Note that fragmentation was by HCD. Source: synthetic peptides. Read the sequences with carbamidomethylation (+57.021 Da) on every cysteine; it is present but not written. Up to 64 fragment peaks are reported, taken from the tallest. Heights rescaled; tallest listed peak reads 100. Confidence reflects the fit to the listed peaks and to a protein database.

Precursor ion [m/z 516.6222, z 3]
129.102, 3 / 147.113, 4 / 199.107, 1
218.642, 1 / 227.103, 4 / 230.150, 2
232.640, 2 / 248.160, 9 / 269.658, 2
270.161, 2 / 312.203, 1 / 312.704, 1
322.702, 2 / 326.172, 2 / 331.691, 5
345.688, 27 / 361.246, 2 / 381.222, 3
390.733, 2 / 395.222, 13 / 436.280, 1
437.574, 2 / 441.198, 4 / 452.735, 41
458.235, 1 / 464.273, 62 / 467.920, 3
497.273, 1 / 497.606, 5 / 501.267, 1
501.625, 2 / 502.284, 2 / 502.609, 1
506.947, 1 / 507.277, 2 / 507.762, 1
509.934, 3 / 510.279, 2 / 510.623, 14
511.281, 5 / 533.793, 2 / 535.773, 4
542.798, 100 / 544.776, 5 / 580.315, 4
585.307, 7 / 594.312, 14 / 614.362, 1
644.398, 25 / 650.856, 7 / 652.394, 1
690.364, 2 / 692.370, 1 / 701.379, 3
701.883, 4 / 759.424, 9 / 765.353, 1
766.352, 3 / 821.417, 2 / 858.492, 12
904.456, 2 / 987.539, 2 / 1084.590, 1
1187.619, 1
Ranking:
1) GRIHPEVDPSVITK, 99%
Modified residues: none
Molecular formula: C68H114N20O21
Calculated mass: 1546.8467 Da
Measured neutral mass: 1546.845 Da
Peak assignments:
542.798	y10++
464.273	b4
452.735	b8++
345.688	b6++
644.398	y6
510.623	parent-H2O+++
594.312	b11++
395.222	b7++
858.492	y8
248.160	y2
759.424	y7
650.856	b12++
585.307	b11-H2O++
544.776	b10++
147.113	y1
227.103	internal PE
441.198	internal PEVD
535.773	b10-H2O++
701.883	b13++ isotope
129.102	y1-H2O
701.379	b13++
904.456	b8
533.793	y10-H2O++
361.246	y3
322.702	y6++
230.150	y2-H2O
232.640	b4++
690.364	b6
326.172	internal PEV
987.539	y9
692.370	b13-H2O++
501.267	b9++
1187.619	b11
1084.590	y10
199.107	internal PE-CO
436.280	a4